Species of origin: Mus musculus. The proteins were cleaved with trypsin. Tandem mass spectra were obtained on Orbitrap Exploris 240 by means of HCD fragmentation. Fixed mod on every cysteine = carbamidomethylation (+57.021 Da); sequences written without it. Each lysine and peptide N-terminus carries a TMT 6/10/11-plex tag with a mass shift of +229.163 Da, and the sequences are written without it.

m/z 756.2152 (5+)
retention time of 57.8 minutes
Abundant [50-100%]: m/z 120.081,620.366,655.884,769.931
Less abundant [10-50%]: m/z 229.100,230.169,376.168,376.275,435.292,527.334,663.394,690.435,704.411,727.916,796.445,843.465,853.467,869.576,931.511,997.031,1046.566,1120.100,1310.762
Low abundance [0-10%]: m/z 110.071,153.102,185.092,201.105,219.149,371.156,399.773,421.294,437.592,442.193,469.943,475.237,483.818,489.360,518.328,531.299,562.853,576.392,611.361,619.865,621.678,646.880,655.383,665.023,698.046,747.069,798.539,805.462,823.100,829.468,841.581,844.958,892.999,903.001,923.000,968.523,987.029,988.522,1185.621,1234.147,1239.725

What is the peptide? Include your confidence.
  RVIISAPSADAPMFVMGVNHEKYDNSLK [0.99]

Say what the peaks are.
376.275 y1+ | 489.360 y2+ | 576.392 y3+ | 690.435 y4+ | 805.462 y5+ | 968.523 y6+ | 663.394 y7++ | 727.916 y8++ | 796.445 y9++ | 531.299 y9+++ | 853.467 y10++ | 903.001 y11++ | 931.511 y12++ | 997.031 y13++ | 665.023 y13+++ | 1046.566 y14++ | 698.046 y14+++ | 1120.100 y15++ | 747.069 y15+++ | 1185.621 y16++ | 1234.147 y17++ | 823.100 y17+++ | 798.539 b5+ | 399.773 b5++ | 869.576 b6+ | 435.292 b6++ | 483.818 b7++ | 527.334 b8++ | 562.853 b9++ | 1239.725 b10+ | 620.366 b10++ | 1310.762 b11+ | 655.884 b11++ | 704.411 b12++ | 769.931 b13++ | 843.465 b14++ | 892.999 b15++ | 987.029 b17++ | 844.958 y10-NH3++ | 923.000 y12-NH3++ | 988.522 y13-NH3++ | 518.328 b8-H2O++ | 611.361 b10-H2O++ | 646.880 b11-H2O++ | 841.581 a6+ | 185.092 internal PS | 201.105 internal PM-CO | 229.100 internal PM | 371.156 internal PSAD | 376.168 internal PMF | 442.193 internal PSADA | 475.237 internal PMFV | 110.071 H immonium | 120.081 F immonium | 230.169 whole tag

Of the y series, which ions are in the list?
y1, y2, y3, y4, y5, y6, y7, y8, y9, y10, y11, y12, y13, y14, y15, y16 and y17.

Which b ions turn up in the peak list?
b5, b6, b7, b8, b9, b10, b11, b12, b13, b14, b15 and b17.